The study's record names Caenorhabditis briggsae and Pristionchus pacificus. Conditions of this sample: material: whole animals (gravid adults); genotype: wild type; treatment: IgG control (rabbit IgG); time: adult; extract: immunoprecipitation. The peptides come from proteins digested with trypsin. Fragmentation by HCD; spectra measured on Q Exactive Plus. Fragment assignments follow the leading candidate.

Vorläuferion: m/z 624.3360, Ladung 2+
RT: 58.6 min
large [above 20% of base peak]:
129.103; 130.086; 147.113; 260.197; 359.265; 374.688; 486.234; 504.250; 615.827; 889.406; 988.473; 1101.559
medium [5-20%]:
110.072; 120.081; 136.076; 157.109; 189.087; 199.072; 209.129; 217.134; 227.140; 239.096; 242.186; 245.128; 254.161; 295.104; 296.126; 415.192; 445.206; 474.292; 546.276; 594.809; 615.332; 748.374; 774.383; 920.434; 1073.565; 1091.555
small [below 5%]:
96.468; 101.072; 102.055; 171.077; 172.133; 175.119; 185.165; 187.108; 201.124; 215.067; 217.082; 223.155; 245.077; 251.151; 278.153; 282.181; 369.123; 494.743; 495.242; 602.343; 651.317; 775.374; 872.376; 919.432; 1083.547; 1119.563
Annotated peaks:
  102.055 Imm-E
  129.103 y1-H2O
  130.086 y1-NH3
  136.076 Imm-Y
  147.113 y1
  217.082 ED-CO internal
  242.186 y2-H2O
  245.077 ED internal
  254.161 b2
  260.197 y2
  359.265 y3
  445.206 b7^2+
  474.292 y4
  494.743 b8^2+
  615.332 parent-H2O^2+
  615.827 parent-NH3^2+
  774.383 b6
  872.376 b7-NH3
  889.406 b7
  988.473 b8
  1073.565 a9
  1083.547 b9-H2O
  1091.555 y9
  1101.559 b9
Peptide: RPYEVEDVLK
Certainty: 99%
Modified residues: none
Bond coverage: 6 of 9
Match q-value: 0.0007
Protein match: Malate synthase (WBGene00094831, A0A8R1YA72)
Residues: 26-35
Observed mass: 1246.657 Da